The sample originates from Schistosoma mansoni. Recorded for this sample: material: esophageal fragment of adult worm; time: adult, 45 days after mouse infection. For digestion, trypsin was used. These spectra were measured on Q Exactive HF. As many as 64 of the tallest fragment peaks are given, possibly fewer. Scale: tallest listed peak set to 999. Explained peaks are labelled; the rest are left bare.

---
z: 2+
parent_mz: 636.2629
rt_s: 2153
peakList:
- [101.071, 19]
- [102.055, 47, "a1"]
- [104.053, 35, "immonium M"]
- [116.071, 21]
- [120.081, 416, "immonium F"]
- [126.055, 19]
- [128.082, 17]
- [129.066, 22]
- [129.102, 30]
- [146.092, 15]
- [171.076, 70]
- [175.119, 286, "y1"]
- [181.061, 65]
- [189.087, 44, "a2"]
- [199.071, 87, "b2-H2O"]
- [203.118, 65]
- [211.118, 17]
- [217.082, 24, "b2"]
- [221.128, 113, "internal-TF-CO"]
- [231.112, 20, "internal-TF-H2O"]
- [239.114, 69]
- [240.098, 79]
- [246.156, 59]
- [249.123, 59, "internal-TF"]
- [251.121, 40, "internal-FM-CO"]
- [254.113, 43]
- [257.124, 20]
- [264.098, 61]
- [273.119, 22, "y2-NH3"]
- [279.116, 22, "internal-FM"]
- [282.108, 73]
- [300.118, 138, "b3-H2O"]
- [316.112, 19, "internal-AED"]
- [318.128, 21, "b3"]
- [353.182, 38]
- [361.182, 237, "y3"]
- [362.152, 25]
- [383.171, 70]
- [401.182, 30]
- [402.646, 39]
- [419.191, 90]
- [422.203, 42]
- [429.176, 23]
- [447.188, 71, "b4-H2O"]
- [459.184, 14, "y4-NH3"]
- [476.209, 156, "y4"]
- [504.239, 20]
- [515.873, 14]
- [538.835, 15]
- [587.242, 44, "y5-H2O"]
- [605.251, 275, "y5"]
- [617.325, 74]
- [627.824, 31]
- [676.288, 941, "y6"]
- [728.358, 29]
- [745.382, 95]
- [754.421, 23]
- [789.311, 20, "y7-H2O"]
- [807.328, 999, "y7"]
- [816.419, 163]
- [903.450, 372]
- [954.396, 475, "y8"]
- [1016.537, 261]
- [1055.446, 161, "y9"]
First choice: ESTFMAEDADR 0.99
Formula: C51H78N14O22S
Calculated monoisotopic mass: 1270.5136 Da
Precursor mass error: -1.8 ppm
Bond coverage: 8 of 10
Precursor neutral mass: 1270.511 Da
Likely co-fragmented peptide: QQLSAQLEEAR, 2+, precursor 636.83. Ions: 246.156 (y2) | 257.124 (b2) | 504.239 (y4) | 617.325 (y5) | 745.382 (y6) | 816.419 (y7) | 903.450 (y8) | 1016.537 (y9)